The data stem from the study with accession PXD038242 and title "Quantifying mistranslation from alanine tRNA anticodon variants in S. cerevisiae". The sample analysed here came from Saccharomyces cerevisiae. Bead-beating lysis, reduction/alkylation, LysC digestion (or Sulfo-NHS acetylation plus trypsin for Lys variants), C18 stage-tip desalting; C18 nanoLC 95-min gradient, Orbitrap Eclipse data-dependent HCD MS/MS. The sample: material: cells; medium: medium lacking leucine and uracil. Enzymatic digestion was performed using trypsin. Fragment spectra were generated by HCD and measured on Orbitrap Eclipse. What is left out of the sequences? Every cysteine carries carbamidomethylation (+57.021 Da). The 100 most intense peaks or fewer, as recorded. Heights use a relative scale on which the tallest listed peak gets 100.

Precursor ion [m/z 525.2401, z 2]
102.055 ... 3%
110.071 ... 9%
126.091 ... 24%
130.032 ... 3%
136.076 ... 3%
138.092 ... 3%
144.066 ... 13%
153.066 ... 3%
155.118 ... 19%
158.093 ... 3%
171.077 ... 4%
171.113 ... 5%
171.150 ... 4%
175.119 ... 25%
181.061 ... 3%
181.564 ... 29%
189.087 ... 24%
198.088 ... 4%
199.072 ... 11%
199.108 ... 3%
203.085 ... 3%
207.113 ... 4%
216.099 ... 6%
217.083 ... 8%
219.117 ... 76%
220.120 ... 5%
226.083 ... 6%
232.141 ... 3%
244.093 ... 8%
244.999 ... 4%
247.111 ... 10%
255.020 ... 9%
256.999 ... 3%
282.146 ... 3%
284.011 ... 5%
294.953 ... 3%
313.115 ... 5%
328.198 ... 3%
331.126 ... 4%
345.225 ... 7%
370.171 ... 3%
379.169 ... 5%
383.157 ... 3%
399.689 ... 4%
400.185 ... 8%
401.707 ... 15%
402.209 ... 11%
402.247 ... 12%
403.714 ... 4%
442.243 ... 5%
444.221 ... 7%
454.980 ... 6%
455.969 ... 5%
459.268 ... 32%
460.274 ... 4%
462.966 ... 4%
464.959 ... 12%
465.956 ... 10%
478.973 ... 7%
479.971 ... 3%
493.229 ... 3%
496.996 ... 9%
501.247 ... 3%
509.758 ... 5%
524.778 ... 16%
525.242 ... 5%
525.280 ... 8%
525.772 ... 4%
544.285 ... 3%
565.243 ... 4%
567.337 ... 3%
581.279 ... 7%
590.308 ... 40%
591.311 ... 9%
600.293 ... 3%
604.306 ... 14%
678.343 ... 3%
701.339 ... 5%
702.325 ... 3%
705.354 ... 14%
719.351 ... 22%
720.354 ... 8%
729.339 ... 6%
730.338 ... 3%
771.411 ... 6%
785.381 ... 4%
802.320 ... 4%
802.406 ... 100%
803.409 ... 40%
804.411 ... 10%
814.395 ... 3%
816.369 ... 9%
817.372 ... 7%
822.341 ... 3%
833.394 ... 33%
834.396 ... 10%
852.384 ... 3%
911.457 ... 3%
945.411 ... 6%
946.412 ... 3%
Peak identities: imm(E) (102.06) | imm(K(ac)-NH3) (126.09) | y1-NH3 (158.09) | y1 (175.12) | a2 (189.09) | b2-H2O (199.07) | b2 (217.08) | b3-H2O (313.12) | y2-NH3 (328.20) | b3 (331.13) | y2 (345.23) | y3-NH3 (442.24) | y3 (459.27) | y3 iso1 (460.27) | prec++ (525.24) | y4 (590.31) | y4 iso1 (591.31) | y5-H2O (701.34) | y5-NH3 (702.33) | y5 (719.35) | y5 iso1 (720.35) | y6-NH3 (816.37) | y6-NH3 iso1 (817.37) | y6 (833.39) | y6 iso1 (834.40)
Proposed peptide: DTNEMNK(+42.01)R 99%
Modifications: acetylation on K7
Share of listed intensity explained: 32%
Bonds covered: 6 of 7
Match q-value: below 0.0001
Protein: Ribosome biogenesis ATPase RIX7 (RIX7, Q07844)
Protein positions: 141-148
Protein's organism: Saccharomyces cerevisiae
Measured neutral mass: 1048.466 Da
Order not fixed by the main ion series: D1-T2